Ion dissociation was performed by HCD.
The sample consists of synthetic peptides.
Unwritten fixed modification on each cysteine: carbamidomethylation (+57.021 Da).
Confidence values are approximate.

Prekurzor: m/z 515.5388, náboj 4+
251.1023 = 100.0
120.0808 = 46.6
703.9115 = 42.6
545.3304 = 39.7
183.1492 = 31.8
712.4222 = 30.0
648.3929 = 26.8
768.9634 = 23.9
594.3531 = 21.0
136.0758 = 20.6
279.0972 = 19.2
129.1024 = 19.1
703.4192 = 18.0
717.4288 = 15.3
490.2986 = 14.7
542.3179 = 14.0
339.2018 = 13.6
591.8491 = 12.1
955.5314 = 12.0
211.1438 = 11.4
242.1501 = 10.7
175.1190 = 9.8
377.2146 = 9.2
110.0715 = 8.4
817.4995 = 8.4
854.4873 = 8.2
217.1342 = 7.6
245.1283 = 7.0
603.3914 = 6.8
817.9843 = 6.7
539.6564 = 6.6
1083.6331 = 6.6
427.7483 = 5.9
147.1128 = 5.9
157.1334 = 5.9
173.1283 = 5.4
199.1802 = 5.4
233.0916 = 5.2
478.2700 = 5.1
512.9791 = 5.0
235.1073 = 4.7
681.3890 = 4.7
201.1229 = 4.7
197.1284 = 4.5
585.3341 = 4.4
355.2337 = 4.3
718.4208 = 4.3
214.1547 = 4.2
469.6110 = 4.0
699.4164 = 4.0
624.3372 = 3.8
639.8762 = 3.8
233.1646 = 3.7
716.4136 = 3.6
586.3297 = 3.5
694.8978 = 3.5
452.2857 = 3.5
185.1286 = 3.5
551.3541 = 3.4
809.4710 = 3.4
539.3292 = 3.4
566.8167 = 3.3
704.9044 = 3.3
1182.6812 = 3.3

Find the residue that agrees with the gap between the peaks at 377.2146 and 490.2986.
They sit 113.0840 apart, and that matches leucine or isoleucine (L/I) (residue mass 113.0841).

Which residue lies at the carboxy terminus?
R (arginine).

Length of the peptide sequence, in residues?
Peptide length = 17 residues.

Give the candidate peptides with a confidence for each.
DYFPIQLVKTHNLLTTR (secure, 99%)

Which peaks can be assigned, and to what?
175.1190: y1+ | 377.2146: y3+ | 490.2986: y4+ | 717.4288: y6+ | 854.4873: y7+ | 427.7483: y7++ | 955.5314: y8+ | 478.2700: y8++ | 1083.6331: y9+ | 542.3179: y9++ | 591.8491: y10++ | 648.3929: y11++ | 712.4222: y12++ | 768.9634: y13++ | 512.9791: y13+++ | 817.4995: y14++ | 545.3304: y14+++ | 594.3531: y15+++ | 279.0972: b2+ | 699.4164: y6-H2O+ | 639.8762: y11-NH3++ | 703.4192: y12-H2O++ | 703.9115: y12-NH3++ | 251.1023: a2+ | 183.1492: int(PI-CO) | 211.1438: int(PI) | 214.1547: int(IQ-CO) | 217.1342: int(FP-CO) | 242.1501: int(IQ) | 245.1283: int(FP) | 339.2018: int(PIQ) | 355.2337: int(IQL) | 452.2857: int(PIQL) | 551.3541: int(PIQLV) | 110.0715: Imm-H | 120.0808: Imm-F | 136.0758: Imm-Y